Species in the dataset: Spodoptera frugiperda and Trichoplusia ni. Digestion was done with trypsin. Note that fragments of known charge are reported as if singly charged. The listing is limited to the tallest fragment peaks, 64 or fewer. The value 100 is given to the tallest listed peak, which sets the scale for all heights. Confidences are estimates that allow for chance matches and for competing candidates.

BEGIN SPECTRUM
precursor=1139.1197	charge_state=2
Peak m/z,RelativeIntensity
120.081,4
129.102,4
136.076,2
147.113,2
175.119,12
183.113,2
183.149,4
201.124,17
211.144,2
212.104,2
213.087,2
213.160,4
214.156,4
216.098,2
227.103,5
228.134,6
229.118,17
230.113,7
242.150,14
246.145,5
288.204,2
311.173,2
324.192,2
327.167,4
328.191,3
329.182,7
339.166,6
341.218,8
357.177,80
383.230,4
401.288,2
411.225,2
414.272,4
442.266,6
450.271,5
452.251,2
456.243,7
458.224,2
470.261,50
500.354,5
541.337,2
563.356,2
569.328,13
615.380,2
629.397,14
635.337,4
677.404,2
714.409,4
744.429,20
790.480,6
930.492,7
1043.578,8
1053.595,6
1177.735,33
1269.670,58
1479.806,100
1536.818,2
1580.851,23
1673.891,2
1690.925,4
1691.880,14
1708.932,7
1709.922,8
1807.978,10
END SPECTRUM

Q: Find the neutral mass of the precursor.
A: (m/z − 1.00728) × 2 = 2276.225 Da.

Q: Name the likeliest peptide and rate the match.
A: DLQLVQTPIPEIADDEVLLR
Match confidence: secure
Could also be: none found

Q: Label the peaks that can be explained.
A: 1479.806 is y13 | 357.177 is b3 | 1269.670 is y11 | 470.261 is b4 | 1580.851 is y14 | 744.429 is y6 | 229.118 is b2 | 201.124 is a2 | 629.397 is y5 | 242.150 is int. LQ | 1691.880 is y15-NH3 | 569.328 is b5 | 175.119 is y1 | 1807.978 is y16 | 1043.578 is y9 | 341.218 is int. QLV | 1709.922 is y15 isotope | 930.492 is y8 | 329.182 is a3 | 1708.932 is y15 | 230.113 is int. QT | 442.266 is a4 | 228.134 is int. VQ | 339.166 is b3-H2O | 227.103 is int. PE | 500.354 is y4 | 214.156 is int. LQ-CO | 327.167 is int. QTP | 635.337 is y11²⁺ | 213.160 is int. LV | 183.149 is int. PI-CO | 411.225 is int. PEIA | 212.104 is int. QT-H2O | 211.144 is int. PI | 541.337 is a5 | 452.251 is b4-H2O | 401.288 is y3 | 288.204 is y2

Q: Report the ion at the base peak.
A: That's y13 at m/z 1479.806, in other words the last 13 residues (PIPEIADDEVLLR), charge 1+.

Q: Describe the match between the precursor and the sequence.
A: The m/z calculates to 1139.1205, so the error is -0.7 ppm.